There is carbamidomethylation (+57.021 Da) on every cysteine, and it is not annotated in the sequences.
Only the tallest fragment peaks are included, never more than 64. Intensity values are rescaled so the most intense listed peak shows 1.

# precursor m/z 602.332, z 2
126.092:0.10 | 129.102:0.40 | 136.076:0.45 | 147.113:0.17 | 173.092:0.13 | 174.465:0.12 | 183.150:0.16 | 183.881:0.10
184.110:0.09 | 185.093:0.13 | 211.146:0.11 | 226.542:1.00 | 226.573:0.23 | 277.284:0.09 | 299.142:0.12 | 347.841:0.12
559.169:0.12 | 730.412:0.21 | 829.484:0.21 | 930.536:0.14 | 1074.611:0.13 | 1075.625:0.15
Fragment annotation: y1 (147.113) | y7 (730.412) | y8 (829.484) | y9 (930.536) | b2 (173.092) | y1-H2O (129.102)
Ranking:
1. ATTTVGENVALK (90%)
Modified residues: none
Formula: C51H90N14O19
Theoretical neutral mass: 1202.6507 Da
Bonds covered: 5 of 11
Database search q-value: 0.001
From protein: Eukaryotic translation initiation factor 3 subunit G (TIF35, S8DL42)
Location: 89-100
Neutral mass: 1202.649 Da

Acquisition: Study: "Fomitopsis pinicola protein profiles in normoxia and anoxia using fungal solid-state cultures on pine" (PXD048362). The material is from Fomitopsis pinicola. Digestion enzyme: trypsin. Instrument: Orbitrap Exploris 480.